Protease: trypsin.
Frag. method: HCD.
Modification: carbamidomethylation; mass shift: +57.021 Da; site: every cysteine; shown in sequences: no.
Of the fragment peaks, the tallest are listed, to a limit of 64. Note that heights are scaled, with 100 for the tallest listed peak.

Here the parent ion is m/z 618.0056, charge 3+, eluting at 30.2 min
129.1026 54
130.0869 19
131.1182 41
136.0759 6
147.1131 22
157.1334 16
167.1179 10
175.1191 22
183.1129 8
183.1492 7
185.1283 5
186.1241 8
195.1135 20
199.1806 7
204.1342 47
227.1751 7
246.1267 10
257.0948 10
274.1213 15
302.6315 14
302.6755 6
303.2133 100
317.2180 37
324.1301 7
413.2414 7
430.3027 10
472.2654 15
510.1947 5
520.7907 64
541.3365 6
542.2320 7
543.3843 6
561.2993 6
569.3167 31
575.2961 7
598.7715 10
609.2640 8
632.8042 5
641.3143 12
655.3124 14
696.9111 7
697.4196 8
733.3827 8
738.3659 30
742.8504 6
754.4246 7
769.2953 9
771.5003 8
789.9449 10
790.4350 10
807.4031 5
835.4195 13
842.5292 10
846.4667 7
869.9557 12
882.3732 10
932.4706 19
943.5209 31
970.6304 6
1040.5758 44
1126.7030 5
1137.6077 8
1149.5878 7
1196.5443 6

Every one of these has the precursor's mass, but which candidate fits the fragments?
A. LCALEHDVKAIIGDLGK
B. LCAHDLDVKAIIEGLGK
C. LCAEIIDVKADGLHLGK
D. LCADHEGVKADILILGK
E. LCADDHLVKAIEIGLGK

Pick D, LCADHEGVKADILILGK.

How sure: very high
Assigned peaks:
- y1, 147.11
- y2, 204.13
- y3, 317.22
- y4, 430.30
- y5, 543.38
- y7, 771.50
- y8, 842.53
- y9, 970.63
- y11, 1126.70
- y13(2+), 696.91
- y14(2+), 754.42
- y15(2+), 789.94
- y16(2+), 869.96
- b2, 274.12
- b8, 882.37
- b11, 1196.54
- b11(2+), 598.77
- b12(2+), 655.31
- y1-18, 129.10
- y1-17, 130.09
- y2-18, 186.12
- a2, 246.13
- ADH internal, 324.13
- ADIL internal, 413.24